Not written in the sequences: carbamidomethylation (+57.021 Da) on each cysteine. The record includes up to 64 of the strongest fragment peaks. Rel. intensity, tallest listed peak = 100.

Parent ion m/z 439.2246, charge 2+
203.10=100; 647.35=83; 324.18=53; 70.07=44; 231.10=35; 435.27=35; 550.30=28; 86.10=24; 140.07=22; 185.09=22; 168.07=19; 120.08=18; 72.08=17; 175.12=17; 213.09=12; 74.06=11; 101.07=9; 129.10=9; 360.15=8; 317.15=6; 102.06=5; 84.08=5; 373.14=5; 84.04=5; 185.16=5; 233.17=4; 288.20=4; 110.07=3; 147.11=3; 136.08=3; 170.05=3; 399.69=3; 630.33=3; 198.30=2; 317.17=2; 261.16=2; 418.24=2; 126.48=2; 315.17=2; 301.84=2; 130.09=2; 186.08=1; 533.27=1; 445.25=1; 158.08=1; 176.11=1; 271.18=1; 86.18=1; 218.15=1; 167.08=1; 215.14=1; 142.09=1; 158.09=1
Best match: TEPDFIR
Probability correct: 99%
Calculated mass: 876.4341 Da; Matched intensity: 76%; Bonds covered: 5 of 6; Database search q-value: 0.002; Termini: one end was not made by the enzyme; Stretches of unproven order: T1-E2
Peak annotations:
203.10=100 [a2]; 647.35=83 [y5]; 324.18=53 [y5++]; 70.07=44 [immonium P]; 231.10=35 [b2]; 435.27=35 [y3]; 550.30=28 [y4]; 86.10=24 [immonium L/I]; 140.07=22 [unknown]; 185.09=22 [unknown]; 168.07=19 [unknown]; 120.08=18 [immonium F]; 72.08=17 [unknown]; 175.12=17 [y1]; 213.09=12 [b2-H2O]; 74.06=11 [a1]; 101.07=9 [unknown]; 129.10=9 [unknown]; 360.15=8 [int. PDF]; 317.15=6 [unknown]; 102.06=5 [immonium E]; 84.08=5 [unknown]; 373.14=5 [unknown]; 84.04=5 [immonium E-H2O]; 185.16=5 [unknown]; 233.17=4 [int. FI-CO]; 288.20=4 [y2]; 110.07=3 [unknown]; 147.11=3 [unknown]; 136.08=3 [unknown]; 170.05=3 [unknown]; 399.69=3 [unknown]; 630.33=3 [y5-NH3]; 198.30=2 [unknown]; 317.17=2 [unknown]; 261.16=2 [int. FI]; 418.24=2 [y3-NH3]; 126.48=2 [unknown]; 315.17=2 [y5-H2O++]; 301.84=2 [unknown]; 130.09=2 [unknown]; 186.08=1 [unknown]; 533.27=1 [y4-NH3]; 445.25=1 [unknown]; 158.08=1 [unknown]; 176.11=1 [unknown]; 271.18=1 [y2-NH3]; 86.18=1 [unknown]; 218.15=1 [unknown]; 167.08=1 [unknown]; 215.14=1 [unknown]; 142.09=1 [unknown]; 158.09=1 [y1-NH3]

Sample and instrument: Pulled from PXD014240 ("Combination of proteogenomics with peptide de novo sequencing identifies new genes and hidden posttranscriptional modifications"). The sample comes from Sordaria macrospora. Experimental condition: strain: R19027 (wild type); genotype: wild type; genome: PRJNA391581; material: mycelium; time: 7 days; medium: BMM liquid medium; method: trypsin digestion, pH 8. The proteins had been digested by trypsin.